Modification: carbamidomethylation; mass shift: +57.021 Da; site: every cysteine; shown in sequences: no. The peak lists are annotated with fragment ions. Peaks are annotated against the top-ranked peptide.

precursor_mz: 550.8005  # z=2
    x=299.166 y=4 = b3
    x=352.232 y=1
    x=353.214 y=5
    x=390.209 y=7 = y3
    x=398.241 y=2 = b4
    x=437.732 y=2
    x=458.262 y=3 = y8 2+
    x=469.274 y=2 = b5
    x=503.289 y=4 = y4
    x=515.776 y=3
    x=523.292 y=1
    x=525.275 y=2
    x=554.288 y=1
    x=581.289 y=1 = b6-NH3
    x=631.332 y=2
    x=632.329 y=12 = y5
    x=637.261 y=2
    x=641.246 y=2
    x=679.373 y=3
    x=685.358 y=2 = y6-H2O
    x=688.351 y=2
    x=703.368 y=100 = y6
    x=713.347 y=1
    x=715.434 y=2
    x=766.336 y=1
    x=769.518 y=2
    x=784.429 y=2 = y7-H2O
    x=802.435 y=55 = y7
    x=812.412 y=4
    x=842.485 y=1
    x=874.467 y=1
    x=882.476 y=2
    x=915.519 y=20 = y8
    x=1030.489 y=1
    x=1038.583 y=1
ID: ANLVAELQSR
Certainty: 99%
Mods: none | Formula: C46H81N15O16 | Intensity explained: 84% | Bonds covered: 6 of 9 | Taxon: Periconia digitata | Measured neutral mass: 1099.586 Da | Order not fixed by the main ion series: A1-N2, Q8-R10

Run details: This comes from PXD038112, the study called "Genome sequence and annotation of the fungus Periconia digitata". Biological source: Periconia digitata. Sample conditions: strain: Y3 (CNCM I-4278); material: mycelium. Peptides were produced with trypsin as the protease. Source instrument: timsTOF Pro.